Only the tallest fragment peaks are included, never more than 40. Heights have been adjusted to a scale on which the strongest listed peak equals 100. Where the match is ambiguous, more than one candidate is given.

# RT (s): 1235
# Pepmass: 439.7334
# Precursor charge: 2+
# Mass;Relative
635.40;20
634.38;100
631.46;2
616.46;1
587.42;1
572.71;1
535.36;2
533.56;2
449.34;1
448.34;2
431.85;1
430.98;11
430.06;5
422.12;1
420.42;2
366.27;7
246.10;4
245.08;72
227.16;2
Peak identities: 245.08 = y2 +PE, 634.38 = b6, 366.27 = b7++ +P, 430.06 = b4-H2O, 430.98 = prec-H2O++, 635.40 = b6 isotope
Sequences that fit: {"KYGVSVPE": "near certain"}
Molecular formula: C40H63N9O13; Calculated monoisotopic mass: 877.4545 Da; Mass error: -2.6 ppm; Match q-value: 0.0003; Protein: Succinate--CoA ligase [ADP-forming] subunit beta (sucC, P80886); Measured neutral mass: 877.452 Da; Specificity: one end was not made by the enzyme; Order taken from the database: K1-V6

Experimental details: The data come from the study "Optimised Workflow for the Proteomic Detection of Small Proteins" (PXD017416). This one is from Bacillus subtilis subsp. subtilis str. 168. The sample: strain: 168 trp+; material: cells (intracellular proteins); extract: Arg-C digest; method: LTQ Orbitrap Elite, CID. MS/MS fragmentation: CID. Fragments were measured at unit resolution, so match them within 0.5 m/z.